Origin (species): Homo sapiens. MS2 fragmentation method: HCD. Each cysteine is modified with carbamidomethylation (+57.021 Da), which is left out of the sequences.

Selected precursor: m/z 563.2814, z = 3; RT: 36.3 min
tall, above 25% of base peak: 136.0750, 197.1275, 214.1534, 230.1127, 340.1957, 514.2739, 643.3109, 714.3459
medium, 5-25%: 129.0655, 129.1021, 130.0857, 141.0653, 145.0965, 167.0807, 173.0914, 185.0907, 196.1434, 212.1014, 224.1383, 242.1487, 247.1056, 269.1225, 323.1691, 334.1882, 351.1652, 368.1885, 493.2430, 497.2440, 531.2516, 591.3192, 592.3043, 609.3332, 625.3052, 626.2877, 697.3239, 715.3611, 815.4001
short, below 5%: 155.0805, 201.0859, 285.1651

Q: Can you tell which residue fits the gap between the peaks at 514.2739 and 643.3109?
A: The gap comes to 129.0370. The residue that fits is glutamate (E), residue mass 129.0426.

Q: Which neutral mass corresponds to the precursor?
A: Result 1686.822 Da; calc: (m/z − 1.00728) × 3.

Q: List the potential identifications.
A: QLPNGVYTTAEQRPN
Confidence: 99%
Not ruled out: none close

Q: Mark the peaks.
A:
136.0750  immonium Y
145.0965  int. TA-CO
155.0805  int. TA-H2O
173.0914  int. TA
201.0859  int. AE
212.1014  y2-H2O
214.1534  a2
224.1383  b2-H2O
230.1127  y2
242.1487  b2
269.1225  int. PNG
285.1651  int. QR
368.1885  int. PNGV
493.2430  b5-NH3
497.2440  y4-NH3
514.2739  y4
531.2516  y9-H2O^2+
591.3192  b6-H2O
592.3043  b6-NH3
609.3332  b6
625.3052  y5-H2O
626.2877  y5-NH3
643.3109  y5
697.3239  y6-NH3
714.3459  y6
815.4001  y7

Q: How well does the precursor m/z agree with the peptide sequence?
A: Since the calculated m/z is 563.2848, the error works out to -6.0 ppm.